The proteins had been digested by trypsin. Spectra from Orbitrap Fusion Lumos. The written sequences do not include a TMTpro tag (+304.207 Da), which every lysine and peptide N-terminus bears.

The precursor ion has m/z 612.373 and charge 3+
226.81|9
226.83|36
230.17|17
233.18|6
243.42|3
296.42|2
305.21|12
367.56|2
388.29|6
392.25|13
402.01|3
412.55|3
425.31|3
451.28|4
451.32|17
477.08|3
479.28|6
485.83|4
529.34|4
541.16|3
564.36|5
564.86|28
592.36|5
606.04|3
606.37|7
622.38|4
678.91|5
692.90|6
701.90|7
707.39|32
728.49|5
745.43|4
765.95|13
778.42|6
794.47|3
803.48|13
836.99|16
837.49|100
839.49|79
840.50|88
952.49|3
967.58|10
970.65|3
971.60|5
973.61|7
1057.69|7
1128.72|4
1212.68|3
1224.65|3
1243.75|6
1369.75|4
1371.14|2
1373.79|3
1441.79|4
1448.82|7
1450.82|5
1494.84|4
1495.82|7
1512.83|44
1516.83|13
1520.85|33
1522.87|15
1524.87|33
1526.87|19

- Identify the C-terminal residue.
  K, that is, lysine.

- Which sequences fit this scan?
  SSLDASSKK
Estimated confidence: very strong
Alternative assignments: none

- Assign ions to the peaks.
  whole tag	305.21
b1+	392.25
a2+	451.28
y1+	451.32
b2+	479.28
y3++	485.83
y4++	529.34
a3+	564.36
y5++	564.86
b3+	592.36
precursor-H2O+++	606.37
y6++	622.38
b8++	692.90
b4+	707.39
b5+	778.42
b7+	952.49
y3+	970.65
y4+	1057.69
y5+	1128.72
y6+	1243.75

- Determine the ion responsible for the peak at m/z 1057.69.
  You are looking at y4+ at m/z 1057.69, which corresponds to the last 4 residues (SSKK), charge 1+.

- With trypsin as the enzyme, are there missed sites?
  The missed-cleavage count is 1, with no cut after K8.